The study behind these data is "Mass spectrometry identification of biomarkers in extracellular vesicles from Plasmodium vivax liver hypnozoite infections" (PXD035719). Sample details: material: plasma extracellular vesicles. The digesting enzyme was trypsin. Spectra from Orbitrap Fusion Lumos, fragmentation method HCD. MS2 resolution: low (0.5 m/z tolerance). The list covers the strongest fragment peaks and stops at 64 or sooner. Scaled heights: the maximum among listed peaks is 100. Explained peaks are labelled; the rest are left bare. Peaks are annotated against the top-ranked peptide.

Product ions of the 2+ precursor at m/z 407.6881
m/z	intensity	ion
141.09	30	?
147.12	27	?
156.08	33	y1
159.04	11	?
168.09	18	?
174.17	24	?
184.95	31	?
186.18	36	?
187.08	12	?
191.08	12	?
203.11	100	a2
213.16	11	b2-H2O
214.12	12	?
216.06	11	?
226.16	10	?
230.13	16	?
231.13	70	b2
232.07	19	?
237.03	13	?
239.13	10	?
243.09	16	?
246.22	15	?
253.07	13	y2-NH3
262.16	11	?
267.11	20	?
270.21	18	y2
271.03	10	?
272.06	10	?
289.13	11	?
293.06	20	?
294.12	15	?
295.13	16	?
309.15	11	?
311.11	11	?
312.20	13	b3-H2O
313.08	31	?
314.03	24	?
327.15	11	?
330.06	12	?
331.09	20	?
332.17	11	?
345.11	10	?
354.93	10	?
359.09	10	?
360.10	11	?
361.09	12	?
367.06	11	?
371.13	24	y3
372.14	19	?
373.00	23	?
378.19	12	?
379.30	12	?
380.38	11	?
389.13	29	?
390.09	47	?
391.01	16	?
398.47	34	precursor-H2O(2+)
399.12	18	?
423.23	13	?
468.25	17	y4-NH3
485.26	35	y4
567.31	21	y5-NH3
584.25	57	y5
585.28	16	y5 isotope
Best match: TEVNTNH
Reliability: 98%
Modifications: none
Elemental formula: C32H51N11O14
Theoretical neutral mass: 813.3617 Da
Intensity explained: 36%
Cleavages seen: 5 of 6
Measured neutral mass: 813.362 Da
Termini: one end was not made by the enzyme